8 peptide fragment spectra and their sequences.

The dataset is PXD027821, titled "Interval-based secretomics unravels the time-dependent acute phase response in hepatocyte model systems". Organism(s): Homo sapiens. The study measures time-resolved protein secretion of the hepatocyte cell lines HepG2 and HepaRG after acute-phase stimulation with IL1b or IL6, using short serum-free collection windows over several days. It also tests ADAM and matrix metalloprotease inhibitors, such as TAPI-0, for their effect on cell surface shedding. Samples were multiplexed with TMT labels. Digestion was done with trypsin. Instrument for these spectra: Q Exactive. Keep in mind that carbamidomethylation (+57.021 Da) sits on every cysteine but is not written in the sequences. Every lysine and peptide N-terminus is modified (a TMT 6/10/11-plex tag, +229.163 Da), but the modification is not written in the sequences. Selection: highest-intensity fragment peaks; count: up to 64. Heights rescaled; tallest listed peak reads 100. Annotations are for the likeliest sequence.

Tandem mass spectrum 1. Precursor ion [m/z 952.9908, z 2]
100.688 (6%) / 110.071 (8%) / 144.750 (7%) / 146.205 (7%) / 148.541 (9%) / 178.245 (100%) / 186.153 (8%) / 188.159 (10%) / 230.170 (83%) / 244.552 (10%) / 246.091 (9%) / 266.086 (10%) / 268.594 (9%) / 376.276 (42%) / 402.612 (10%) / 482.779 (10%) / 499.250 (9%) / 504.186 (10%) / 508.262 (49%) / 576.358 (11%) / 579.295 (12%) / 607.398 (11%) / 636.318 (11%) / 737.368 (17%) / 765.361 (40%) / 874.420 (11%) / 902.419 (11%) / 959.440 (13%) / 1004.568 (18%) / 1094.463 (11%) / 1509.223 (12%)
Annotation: 376.276 [y1 +K] | 576.358 [y3 +AE] | 508.262 [b2 +YD] | 579.295 [b3 +A] | 636.318 [b4 +G] | 765.361 [b5 +E] | 902.419 [b6 +H] | 959.440 [b7 +G] | 737.368 [a5] | 874.420 [a6] | 110.071 [immonium H] | 230.170 [whole tag]
Best candidate: YDAGEHGLQEAEK (prob. 99%)

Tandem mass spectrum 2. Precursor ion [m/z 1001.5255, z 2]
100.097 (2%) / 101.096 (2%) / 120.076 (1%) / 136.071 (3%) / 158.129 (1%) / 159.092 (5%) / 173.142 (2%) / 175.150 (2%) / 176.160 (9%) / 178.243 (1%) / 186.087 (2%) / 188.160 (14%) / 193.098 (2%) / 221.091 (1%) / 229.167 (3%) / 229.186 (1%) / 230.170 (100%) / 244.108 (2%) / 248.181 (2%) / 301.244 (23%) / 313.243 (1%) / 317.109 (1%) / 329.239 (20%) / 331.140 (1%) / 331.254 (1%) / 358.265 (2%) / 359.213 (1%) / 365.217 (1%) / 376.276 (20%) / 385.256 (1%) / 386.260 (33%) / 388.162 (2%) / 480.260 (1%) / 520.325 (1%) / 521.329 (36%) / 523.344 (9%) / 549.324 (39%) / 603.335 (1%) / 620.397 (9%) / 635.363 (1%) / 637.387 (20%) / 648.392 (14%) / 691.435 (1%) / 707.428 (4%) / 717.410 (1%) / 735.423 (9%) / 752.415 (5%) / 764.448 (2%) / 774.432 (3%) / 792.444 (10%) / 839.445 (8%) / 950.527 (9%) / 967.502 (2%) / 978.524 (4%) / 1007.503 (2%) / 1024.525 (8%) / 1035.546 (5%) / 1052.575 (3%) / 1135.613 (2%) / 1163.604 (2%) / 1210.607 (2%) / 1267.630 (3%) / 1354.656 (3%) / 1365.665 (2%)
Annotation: 376.276 [y1 +K] | 523.344 [y2 +F] | 637.387 [y3 +N] | 752.415 [y4 +D] | 839.445 [y5 +S] | 967.502 [y6 +Q] | 1024.525 [y7 +G] | 1210.607 [y8 +W] | 1267.630 [y9 +G] | 1354.656 [y10 +S] | 329.239 [b1 +V] | 386.260 [b2 +G] | 549.324 [b3 +Y] | 648.392 [b4 +V] | 735.423 [b5 +S] | 792.444 [b6 +G] | 978.524 [b7 +W] | 1035.546 [b8 +G] | 1163.604 [b9 +Q] | 1365.665 [b11 +SD] | 1007.503 [y7-17] | 717.410 [b5-18] | 774.432 [b6-18] | 301.244 [a1] | 358.265 [a2] | 521.329 [a3] | 620.397 [a4] | 707.428 [a5] | 764.448 [a6] | 950.527 [a7] | 1135.613 [a9] | 186.087 [int. GQ] | 193.098 [int. GY-28] | 221.091 [int. GY] | 244.108 [int. GW] | 317.109 [int. SDN] | 331.140 [int. SGW] | 388.162 [int. SGWG] | 159.092 [immonium W] | 230.170 [whole tag]
Best candidate: VGYVSGWGQSDNFK (prob. 99%)

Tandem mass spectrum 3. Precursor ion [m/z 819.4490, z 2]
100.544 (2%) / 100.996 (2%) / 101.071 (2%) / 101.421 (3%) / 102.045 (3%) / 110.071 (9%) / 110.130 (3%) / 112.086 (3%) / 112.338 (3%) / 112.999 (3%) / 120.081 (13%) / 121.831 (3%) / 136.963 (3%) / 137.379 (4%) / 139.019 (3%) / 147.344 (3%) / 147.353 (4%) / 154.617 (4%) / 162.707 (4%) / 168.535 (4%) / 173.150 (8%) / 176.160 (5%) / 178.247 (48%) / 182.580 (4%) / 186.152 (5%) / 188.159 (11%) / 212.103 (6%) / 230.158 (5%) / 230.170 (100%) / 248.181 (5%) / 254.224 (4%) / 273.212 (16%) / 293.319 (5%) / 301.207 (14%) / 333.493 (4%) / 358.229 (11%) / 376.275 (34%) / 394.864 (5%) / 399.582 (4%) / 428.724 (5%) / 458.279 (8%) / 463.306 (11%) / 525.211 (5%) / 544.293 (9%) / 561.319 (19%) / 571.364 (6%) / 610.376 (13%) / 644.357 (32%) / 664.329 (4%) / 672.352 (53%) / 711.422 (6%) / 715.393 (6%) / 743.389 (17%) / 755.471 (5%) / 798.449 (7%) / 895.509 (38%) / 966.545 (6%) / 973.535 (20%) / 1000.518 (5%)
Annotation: 376.275 [y1 +K] | 463.306 [y2 +S] | 610.376 [y3 +F] | 711.422 [y4 +T] | 798.449 [y5 +S] | 895.509 [y6 +P] | 966.545 [y7 +A] | 301.207 [b1 +A] | 358.229 [b2 +G] | 544.293 [b4 +EG] | 672.352 [b5 +Q] | 743.389 [b6 +A] | 273.212 [a1] | 644.357 [a5] | 715.393 [a6] | 101.071 [immonium Q] | 120.081 [immonium F] | 230.170 [whole tag]
Best candidate: AGEGQAPSTFSK (prob. 99%)

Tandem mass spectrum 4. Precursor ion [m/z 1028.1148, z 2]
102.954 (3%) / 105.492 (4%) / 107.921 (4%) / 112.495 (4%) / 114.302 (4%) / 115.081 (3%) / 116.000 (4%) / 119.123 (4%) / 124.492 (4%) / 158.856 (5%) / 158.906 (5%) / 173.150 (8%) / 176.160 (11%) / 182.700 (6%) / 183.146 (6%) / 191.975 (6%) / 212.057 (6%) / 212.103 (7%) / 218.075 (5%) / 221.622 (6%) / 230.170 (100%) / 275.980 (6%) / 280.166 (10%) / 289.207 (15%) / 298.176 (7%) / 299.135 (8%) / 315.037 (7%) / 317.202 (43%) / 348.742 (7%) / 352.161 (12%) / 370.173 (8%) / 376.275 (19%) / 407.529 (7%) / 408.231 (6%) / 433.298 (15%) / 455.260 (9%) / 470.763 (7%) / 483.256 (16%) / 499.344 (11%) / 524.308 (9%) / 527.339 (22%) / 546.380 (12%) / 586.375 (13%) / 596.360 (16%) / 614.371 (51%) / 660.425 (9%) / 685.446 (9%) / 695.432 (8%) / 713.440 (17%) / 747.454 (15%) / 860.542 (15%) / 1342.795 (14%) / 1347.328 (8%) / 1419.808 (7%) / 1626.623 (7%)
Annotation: 376.275 [y1 +K] | 433.298 [y2 +G] | 546.380 [y3 +L] | 660.425 [y4 +N] | 747.454 [y5 +S] | 860.542 [y6 +I] | 1342.795 [y12] | 317.202 [b1 +S] | 527.339 [b3 +PI] | 614.371 [b4 +S] | 713.440 [b5 +V] | 596.360 [b4-18] | 695.432 [b5-18] | 289.207 [a1] | 499.344 [a3] | 586.375 [a4] | 685.446 [a5] | 212.103 [int. PGG] | 280.166 [int. PIS-18] | 298.176 [int. PIS] | 299.135 [int. PGGS] | 370.173 [int. PGGSA] | 483.256 [int. PGGSAL] | 230.170 [whole tag]
Best candidate: SPISVPGGSALISNLGK (prob. 99%)

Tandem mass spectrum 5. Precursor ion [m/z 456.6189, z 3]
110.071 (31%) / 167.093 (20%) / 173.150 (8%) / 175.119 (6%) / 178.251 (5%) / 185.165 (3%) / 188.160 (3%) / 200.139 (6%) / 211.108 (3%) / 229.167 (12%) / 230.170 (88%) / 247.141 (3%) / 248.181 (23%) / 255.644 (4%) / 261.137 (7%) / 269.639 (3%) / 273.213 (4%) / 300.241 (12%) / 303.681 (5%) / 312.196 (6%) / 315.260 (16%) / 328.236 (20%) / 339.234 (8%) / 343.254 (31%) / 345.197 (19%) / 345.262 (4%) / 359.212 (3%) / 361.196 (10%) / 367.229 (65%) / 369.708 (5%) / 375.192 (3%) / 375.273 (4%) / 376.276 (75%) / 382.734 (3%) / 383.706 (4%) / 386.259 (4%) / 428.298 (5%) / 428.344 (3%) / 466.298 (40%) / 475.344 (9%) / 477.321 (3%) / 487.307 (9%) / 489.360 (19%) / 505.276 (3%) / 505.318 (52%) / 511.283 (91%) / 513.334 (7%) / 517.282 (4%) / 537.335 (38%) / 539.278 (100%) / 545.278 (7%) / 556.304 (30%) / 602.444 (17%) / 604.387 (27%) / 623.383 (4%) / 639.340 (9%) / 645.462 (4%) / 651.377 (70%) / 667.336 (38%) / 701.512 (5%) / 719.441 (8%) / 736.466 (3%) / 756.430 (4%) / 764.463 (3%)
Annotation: 376.276 [y1 +K] | 505.318 [y2 +E] | 604.387 [y3 +V] | 367.229 [b1 +H] | 466.298 [b2 +V] | 537.335 [b3 +A] | 651.377 [b4 +N] | 764.463 [b5 +I] | 382.734 [b5(2+)] | 487.307 [y2-18] | 339.234 [a1] | 623.383 [a4] | 736.466 [a5] | 110.071 [immonium H] | 230.170 [whole tag]
Best candidate: HVANIVEK (prob. 99%)

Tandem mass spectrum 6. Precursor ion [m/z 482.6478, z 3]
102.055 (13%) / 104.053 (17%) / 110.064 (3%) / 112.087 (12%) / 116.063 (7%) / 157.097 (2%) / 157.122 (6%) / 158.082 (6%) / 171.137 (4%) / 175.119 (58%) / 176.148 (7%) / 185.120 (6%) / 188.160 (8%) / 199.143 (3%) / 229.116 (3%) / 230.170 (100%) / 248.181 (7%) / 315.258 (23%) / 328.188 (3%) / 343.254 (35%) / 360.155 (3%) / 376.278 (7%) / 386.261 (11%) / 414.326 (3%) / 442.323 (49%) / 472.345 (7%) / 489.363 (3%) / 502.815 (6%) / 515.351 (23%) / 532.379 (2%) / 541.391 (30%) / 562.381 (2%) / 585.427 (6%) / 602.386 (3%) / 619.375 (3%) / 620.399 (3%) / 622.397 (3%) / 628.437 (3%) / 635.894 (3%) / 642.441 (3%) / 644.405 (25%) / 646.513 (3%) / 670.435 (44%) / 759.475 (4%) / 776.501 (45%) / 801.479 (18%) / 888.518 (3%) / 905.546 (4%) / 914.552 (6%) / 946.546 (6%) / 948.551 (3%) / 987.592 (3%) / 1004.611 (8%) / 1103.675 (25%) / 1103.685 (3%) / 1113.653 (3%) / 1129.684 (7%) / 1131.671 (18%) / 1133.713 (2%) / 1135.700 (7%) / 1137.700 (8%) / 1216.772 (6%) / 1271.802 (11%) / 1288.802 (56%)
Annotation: 175.119 [y1 +R] | 532.379 [y2 +K] | 776.501 [y4 +MI] | 905.546 [y5 +E] | 1004.611 [y6 +V] | 502.815 [y6(2+)] | 1103.685 [y7 +V] | 343.254 [b1 +I] | 442.323 [b2 +V] | 541.391 [b3 +V] | 670.435 [b4 +E] | 801.479 [b5 +M] | 914.552 [b6 +I] | 515.351 [y2-17] | 628.437 [y3-17] | 759.475 [y4-17] | 888.518 [y5-17] | 987.592 [y6-17] | 315.258 [a1] | 414.326 [a2] | 642.441 [a4] | 199.143 [int. VV] | 328.188 [int. VVE] | 602.386 [int. MIK] | 102.055 [immonium E] | 104.053 [immonium M] | 112.087 [immonium R-17] | 230.170 [whole tag]
Best candidate: IVVEMIKR (prob. 99%)

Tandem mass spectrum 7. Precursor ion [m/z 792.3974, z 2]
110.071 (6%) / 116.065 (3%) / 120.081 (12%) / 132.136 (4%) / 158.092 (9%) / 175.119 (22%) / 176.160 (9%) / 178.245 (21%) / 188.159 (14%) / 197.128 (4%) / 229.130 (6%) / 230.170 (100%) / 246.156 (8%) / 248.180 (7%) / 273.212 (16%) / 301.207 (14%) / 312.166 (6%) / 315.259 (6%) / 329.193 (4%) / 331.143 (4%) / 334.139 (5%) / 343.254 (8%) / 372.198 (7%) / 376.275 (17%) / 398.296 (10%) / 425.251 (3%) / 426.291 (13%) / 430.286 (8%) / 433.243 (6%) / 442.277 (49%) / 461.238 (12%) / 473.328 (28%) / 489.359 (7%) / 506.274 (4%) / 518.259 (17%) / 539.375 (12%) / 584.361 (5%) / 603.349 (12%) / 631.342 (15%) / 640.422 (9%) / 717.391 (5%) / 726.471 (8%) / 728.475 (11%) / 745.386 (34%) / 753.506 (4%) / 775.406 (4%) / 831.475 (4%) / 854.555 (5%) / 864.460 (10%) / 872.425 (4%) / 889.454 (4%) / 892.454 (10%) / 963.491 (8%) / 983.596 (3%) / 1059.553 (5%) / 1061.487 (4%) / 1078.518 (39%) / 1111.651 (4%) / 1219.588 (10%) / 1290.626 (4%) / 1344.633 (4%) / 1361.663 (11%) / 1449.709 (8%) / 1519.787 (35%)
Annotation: 175.119 [y1 +R] | 246.156 [y2 +A] | 506.274 [y4 +LM[+15.9949]] | 301.207 [b1 +A] | 461.238 [b2 +C] | 518.259 [b3 +G] | 631.342 [b4 +L] | 745.386 [b5 +N] | 892.454 [b6 +F] | 963.491 [b7 +A] | 1078.518 [b8 +D] | 158.092 [y1-17] | 229.130 [y2-17] | 329.193 [y3-64] | 442.277 [y4-64] | 775.406 [y7-64] | 889.454 [y8-64] | 1059.553 [y10-64] | 1219.588 [y11-64] | 1061.487 [b8-17] | 273.212 [a1] | 433.243 [a2] | 603.349 [a4] | 717.391 [a5] | 864.460 [a6] | 331.143 [int. CGL] | 334.139 [int. FAD] | 120.081 [immonium F] | 230.170 [whole tag]
Best candidate: ACGLNFADLM[+15.9949]AR (prob. 99%)

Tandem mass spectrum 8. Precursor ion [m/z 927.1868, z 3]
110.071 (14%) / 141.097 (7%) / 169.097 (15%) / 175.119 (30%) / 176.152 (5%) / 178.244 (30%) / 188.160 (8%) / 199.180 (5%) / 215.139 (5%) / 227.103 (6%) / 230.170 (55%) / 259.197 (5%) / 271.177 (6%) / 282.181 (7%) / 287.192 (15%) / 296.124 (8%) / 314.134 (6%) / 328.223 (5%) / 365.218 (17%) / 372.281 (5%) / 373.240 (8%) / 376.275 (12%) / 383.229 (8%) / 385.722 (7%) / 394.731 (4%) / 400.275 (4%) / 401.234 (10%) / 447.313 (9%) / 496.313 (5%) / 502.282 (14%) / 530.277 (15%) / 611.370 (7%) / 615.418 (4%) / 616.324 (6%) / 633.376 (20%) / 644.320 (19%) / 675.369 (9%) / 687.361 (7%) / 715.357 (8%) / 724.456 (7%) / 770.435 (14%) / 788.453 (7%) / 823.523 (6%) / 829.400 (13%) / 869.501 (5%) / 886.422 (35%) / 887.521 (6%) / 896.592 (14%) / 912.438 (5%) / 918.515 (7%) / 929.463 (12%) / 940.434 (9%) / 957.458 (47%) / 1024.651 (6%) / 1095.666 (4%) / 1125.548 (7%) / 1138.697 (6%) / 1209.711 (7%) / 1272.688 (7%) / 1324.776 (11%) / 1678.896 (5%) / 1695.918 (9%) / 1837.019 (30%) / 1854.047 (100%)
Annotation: 376.275 [y1 +K] | 447.313 [y2 +A] | 633.376 [y4 +GE] | 770.435 [y5 +H] | 385.722 [y5(2+)] | 869.501 [y6 +V] | 1095.666 [y8 +LL] | 287.192 [b1 +G] | 400.275 [b2 +I] | 675.369 [b4 +M[+15.9949]Q] | 788.453 [b5 +L] | 887.521 [b6 +V] | 1272.688 [b10] | 611.370 [b4-64] | 724.456 [b5-64] | 823.523 [b6-64] | 259.197 [a1] | 372.281 [a2] | 110.071 [immonium H] | 230.170 [whole tag]
Best candidate: GIM[+15.9949]QLVGQAEPESVLLVHGEAK (prob. 99%)